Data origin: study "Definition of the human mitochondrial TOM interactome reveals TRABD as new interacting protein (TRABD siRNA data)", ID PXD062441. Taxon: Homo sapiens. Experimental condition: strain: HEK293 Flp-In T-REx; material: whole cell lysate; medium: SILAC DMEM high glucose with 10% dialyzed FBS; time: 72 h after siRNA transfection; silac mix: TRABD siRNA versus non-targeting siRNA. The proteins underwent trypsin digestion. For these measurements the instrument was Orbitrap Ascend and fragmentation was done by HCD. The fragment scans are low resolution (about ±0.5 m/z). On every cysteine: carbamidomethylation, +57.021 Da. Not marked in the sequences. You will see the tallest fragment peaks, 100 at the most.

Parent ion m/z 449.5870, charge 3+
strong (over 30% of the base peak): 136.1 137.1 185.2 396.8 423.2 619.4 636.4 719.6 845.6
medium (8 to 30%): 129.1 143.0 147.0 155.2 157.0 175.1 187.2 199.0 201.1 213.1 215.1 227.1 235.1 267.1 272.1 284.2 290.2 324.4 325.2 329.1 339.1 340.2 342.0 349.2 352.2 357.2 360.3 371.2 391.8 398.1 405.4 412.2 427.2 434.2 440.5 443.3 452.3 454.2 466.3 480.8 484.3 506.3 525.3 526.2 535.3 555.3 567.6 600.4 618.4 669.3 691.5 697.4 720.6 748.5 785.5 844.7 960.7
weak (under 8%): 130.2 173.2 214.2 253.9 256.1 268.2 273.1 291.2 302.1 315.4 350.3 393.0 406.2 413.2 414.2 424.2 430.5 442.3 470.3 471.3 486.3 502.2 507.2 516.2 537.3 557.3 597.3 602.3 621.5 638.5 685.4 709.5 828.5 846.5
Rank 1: LVSSDPEINTK[Label:13C(6)15N(2)]K[Label:13C(6)15N(2)] (firm)
Modified residues: a heavy SILAC label on K11 and a heavy SILAC label on K12 | Chemical formula: C45[13C]12H99N11[15N]4O21 | Calculated monoisotopic mass: 1345.7424 Da | Cleavages seen: 6 of 11 | From protein: Nuclear migration protein nudC (NUDC, Q9Y266) | Position in protein: 257-268 | Species: Homo sapiens | Precursor neutral mass: 1345.739 Da | Order taken from the database: L1-S4, N9-K11
Peak assignments:
* 155.2 = y1+
* 506.3 = y4+
* 253.9 = y4++
* 619.4 = y5+
* 748.5 = y6+
* 845.6 = y7+
* 423.2 = y7++
* 960.7 = y8+
* 480.8 = y8++
* 502.2 = b5+
* 137.1 = y1-H2O+
* 828.5 = y7-NH3+
* 484.3 = b5-H2O+
* 185.2 = a2+
* 412.2 = b8-H2O++ or y11+++
* 846.5 = y7+ M+1